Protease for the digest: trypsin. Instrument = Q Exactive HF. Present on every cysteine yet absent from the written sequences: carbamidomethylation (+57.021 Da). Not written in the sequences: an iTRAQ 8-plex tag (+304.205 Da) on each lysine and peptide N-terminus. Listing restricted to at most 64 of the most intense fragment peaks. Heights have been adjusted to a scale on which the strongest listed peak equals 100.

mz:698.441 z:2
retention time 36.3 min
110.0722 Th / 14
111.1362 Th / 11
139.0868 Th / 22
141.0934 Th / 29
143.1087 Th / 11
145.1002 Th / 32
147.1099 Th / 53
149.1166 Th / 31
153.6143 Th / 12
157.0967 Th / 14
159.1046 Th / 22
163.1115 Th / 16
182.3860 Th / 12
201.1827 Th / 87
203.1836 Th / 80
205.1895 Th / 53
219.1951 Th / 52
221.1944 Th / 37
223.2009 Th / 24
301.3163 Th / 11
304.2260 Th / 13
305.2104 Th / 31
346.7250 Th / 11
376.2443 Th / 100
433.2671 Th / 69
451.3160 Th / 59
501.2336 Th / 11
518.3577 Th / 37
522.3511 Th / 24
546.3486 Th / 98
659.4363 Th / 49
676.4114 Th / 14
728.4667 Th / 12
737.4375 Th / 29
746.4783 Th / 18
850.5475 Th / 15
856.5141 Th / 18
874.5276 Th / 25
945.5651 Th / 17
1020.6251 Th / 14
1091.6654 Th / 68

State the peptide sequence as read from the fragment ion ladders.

Charge 2+ and m/z 698.441 put the neutral mass of the precursor at 1394.867 Da.

y series, read from the C-terminus, starting from water plus a proton (19.018):
y1 451.3160: +432.2982 = K(+304.21)
y2 522.3511: +71.0351 = A
y4 737.4375: +215.0864 = a gap that may be N + T, or Q + S (this step gives no order)
y(n) 1020.6251: +283.1876 = an unassigned stretch
Going from the last y ion to the whole peptide (MH+): 375.25 = A with the terminal +304.21

b series from the N-terminal end, starting value H+ (1.007):
b1 376.2443: +375.2370 = A with the terminal +304.21
b2 433.2671: +57.0228 = G
b3 546.3486: +113.0815 = L/I
b4 659.4363: +113.0877 = L/I
b5 746.4783: +87.0420 = S
b6 874.5276: +128.0493 = Q
b7 945.5651: +71.0375 = A
Between the last b ion and the whole peptide (MH+ - H2O): 432.30 = K(+304.21)

It matches AGLLSQAK, which is 1394.871 Da by calculation. The ladders do not distinguish L from I.

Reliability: 99%
Ions assigned: [(451.32, "y1 +K"), (522.35, "y2 +A"), (737.44, "y4 +SQ"), (1020.63, "y7 +GLL"), (376.24, "b1 +A"), (433.27, "b2 +G"), (546.35, "b3 +L"), (659.44, "b4 +L"), (746.48, "b5 +S"), (874.53, "b6 +Q"), (945.57, "b7 +A"), (728.47, "b5-H2O"), (856.51, "b6-H2O"), (518.36, "a3"), (305.21, "tag ion")]